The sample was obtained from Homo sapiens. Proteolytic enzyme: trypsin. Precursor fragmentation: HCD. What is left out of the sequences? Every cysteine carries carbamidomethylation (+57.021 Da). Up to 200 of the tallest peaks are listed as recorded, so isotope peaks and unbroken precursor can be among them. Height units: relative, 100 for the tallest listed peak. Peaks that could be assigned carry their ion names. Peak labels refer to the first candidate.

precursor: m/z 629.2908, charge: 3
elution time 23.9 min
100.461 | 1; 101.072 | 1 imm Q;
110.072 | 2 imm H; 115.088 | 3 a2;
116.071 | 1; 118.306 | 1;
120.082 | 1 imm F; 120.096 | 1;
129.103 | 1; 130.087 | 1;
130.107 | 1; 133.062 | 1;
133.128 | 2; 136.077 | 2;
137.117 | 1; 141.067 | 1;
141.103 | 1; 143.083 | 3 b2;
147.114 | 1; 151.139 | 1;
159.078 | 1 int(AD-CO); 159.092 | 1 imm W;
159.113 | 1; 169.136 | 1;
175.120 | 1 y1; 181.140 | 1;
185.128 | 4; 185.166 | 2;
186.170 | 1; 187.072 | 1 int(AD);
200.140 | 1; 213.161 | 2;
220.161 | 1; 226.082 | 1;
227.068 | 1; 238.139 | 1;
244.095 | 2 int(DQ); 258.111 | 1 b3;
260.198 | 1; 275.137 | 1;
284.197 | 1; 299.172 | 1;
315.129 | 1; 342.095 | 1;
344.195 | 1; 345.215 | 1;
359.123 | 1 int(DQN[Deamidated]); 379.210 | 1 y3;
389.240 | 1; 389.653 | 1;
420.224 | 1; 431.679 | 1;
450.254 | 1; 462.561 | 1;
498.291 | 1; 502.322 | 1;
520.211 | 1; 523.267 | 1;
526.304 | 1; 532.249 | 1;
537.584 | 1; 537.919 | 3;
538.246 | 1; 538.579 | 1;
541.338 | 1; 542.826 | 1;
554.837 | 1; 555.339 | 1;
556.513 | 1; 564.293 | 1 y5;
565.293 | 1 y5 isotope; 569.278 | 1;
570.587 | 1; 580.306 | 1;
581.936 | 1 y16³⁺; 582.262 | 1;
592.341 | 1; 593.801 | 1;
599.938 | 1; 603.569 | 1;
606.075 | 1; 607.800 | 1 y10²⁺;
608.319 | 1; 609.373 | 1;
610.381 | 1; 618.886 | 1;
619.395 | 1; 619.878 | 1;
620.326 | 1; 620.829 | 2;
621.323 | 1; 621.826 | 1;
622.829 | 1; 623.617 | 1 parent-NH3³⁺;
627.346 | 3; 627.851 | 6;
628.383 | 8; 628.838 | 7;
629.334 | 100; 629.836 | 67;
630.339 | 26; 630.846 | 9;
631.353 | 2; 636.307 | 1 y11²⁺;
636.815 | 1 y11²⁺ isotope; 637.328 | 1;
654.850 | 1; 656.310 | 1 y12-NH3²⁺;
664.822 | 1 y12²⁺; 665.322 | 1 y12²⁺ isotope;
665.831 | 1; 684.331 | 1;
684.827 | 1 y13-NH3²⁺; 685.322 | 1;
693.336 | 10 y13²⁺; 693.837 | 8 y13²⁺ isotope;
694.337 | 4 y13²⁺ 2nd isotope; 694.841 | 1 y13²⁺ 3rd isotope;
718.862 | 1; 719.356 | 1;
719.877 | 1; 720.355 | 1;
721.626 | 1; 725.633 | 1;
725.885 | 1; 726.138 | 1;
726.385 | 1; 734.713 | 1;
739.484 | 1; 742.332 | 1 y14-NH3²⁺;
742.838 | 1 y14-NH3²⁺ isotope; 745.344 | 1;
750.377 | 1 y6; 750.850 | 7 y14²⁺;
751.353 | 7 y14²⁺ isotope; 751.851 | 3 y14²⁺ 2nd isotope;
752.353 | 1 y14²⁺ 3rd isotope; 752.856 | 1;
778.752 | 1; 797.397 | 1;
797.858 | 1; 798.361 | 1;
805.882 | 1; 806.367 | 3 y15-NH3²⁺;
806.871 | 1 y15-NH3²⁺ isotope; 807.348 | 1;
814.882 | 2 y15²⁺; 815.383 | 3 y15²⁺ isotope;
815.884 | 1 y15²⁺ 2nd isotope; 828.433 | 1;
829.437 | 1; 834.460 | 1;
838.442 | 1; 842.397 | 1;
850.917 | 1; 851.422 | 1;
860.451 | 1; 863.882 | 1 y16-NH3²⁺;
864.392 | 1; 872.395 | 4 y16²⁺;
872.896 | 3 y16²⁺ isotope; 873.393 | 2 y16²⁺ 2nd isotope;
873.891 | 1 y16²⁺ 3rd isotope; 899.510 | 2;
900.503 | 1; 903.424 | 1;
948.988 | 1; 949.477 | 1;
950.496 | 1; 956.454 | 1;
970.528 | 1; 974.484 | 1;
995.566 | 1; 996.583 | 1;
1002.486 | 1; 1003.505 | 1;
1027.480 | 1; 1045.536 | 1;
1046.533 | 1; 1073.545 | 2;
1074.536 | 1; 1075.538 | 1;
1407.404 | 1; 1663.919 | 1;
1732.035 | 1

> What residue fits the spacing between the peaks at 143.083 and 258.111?
A residue mass of 115.027, that of aspartate (D), matches the observed gap of 115.028.

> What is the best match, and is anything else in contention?
AADQN[Deamidated]GGGGRHNWGQGFR, 99%